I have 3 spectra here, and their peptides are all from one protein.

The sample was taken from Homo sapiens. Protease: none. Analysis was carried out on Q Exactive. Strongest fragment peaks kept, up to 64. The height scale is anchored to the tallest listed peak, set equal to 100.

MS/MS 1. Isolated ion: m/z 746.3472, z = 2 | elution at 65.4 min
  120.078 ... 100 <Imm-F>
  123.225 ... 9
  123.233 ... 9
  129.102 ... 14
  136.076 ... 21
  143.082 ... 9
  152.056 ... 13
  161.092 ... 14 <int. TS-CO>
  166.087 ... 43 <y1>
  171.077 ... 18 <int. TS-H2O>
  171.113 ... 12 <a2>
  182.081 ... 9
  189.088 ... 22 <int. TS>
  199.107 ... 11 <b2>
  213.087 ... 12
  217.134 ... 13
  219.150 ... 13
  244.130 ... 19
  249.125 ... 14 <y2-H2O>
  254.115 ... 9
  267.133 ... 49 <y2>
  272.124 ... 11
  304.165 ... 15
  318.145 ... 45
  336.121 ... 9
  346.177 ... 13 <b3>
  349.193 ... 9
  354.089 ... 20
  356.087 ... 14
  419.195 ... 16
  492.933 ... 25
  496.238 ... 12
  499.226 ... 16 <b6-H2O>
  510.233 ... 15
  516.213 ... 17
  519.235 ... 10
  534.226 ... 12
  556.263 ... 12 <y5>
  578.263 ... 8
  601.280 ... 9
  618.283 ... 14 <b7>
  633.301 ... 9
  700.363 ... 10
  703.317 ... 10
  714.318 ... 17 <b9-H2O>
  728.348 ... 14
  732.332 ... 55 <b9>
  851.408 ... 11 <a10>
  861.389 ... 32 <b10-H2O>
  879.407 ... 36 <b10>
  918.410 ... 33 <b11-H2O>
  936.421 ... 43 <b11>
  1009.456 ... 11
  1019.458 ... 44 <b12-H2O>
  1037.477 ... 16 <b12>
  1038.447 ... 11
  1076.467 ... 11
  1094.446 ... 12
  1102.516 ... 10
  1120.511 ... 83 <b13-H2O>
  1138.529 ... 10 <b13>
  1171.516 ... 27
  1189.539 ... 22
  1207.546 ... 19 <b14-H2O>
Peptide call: TPFGGGTGGFGTTSTF (high)

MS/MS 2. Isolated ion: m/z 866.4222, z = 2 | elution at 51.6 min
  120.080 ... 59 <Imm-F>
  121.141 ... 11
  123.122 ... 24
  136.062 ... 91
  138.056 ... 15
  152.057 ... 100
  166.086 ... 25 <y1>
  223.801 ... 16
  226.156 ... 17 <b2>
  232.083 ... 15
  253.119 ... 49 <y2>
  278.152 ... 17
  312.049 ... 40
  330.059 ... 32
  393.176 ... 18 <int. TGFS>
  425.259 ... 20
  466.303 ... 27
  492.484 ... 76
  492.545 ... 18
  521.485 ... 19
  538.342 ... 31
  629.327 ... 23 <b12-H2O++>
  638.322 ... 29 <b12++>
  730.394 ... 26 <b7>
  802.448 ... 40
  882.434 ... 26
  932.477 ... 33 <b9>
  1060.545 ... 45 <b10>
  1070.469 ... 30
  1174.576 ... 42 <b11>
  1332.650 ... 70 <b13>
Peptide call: KPFGQATTTQNTGFSF (high)

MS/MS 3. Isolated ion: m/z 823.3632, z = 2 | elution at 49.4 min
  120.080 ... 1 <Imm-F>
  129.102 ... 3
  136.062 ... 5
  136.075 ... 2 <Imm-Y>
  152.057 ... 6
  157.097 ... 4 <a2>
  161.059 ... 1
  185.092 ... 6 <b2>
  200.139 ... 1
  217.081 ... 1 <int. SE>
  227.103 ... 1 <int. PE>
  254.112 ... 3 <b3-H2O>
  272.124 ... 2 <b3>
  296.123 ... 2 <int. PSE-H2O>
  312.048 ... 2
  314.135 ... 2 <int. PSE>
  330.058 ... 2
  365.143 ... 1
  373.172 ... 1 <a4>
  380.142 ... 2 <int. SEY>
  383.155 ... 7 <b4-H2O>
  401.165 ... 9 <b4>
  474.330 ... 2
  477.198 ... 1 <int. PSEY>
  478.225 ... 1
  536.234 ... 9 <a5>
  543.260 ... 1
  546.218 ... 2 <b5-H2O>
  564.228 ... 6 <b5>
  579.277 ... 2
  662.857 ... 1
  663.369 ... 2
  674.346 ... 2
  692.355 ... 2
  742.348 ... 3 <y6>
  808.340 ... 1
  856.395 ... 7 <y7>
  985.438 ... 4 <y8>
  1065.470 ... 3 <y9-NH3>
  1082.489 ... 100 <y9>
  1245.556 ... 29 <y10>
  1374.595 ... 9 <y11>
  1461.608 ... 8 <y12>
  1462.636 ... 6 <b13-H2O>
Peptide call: SPSEYPENGERFSF (high)

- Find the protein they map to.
  Nuclear pore complex protein Nup98-Nup96 (NUP98, P52948).